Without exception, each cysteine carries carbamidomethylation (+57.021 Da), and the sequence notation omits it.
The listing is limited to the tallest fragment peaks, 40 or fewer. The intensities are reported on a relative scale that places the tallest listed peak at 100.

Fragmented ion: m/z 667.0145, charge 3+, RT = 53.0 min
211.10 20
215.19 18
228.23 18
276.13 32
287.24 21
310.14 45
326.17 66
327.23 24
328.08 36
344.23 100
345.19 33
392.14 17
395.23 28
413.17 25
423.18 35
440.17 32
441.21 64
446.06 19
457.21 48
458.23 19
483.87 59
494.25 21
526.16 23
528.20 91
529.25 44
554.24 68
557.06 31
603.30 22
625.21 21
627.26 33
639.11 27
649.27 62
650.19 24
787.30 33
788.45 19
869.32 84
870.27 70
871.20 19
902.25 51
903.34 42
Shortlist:
  MPVLIAEDPLDCVAIGTGK (90%)
Modified residues: only the fixed ones | Bond coverage: 6 of 18 | Protein match: Cell shape-determining protein MreB (mreB, Q01465) | Location: 306-324 | Observed mass: 1998.022 Da
Fragment assignments:
| m/z | ion |
|---|---|
| 328.08 | b3 |
| 441.21 | b4 |
| 554.24 | b5 |
| 625.21 | b6 |
| 869.32 | b8 |
| 483.87 | b9^2 |
| 287.24 | y3-H2O |
| 211.10 | b2-H2O |
| 423.18 | b4-H2O |
| 413.17 | a4 |

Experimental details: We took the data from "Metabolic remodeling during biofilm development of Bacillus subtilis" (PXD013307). The sample derives from Bacillus subtilis subsp. subtilis NCIB 3610 = ATCC 6051 = DSM 10. Experimental condition: strain: NCIB 3610; material: pellicle biofilm cells; time: 28 h. Proteins were proteolysed with trypsin. Fragmentation | HCD. MS2 resolution: low (0.5 m/z tolerance).